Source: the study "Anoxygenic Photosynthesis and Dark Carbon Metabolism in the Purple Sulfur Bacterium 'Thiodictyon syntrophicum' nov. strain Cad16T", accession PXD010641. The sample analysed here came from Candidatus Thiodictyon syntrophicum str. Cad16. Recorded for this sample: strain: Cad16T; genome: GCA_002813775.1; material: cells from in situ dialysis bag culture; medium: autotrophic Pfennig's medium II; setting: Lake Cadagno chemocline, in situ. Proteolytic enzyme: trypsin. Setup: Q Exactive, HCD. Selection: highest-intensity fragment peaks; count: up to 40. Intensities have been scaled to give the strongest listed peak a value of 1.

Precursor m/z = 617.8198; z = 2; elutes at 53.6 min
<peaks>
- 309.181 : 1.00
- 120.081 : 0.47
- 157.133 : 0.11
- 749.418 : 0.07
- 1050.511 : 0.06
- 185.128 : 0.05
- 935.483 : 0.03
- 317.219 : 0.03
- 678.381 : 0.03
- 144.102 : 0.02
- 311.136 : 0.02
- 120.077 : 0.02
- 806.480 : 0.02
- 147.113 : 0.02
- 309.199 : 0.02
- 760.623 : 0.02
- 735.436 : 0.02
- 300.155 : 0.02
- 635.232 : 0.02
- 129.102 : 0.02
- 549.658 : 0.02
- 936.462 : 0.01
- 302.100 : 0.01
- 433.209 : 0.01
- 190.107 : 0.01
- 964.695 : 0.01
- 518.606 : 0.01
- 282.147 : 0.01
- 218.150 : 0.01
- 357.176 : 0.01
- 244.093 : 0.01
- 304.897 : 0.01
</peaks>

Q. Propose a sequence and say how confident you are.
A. LADGEAFDVVAK [0.99]

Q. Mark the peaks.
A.
120.081 → immonium F
129.102 → y1-H2O
147.113 → y1
157.133 → a2
185.128 → b2
218.150 → y2
244.093 → int. ADG
282.147 → b3-H2O
300.155 → b3
302.100 → int. DGE
317.219 → y3
357.176 → b4
433.209 → int. AFDV
678.381 → y6
749.418 → y7
935.483 → y9
1050.511 → y10

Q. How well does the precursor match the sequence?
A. The expected m/z is 617.8193, making the error +0.8 ppm.

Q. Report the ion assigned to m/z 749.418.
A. Ion y7 is the peak at m/z 749.418: the last 7 residues (AFDVVAK), charge 1+.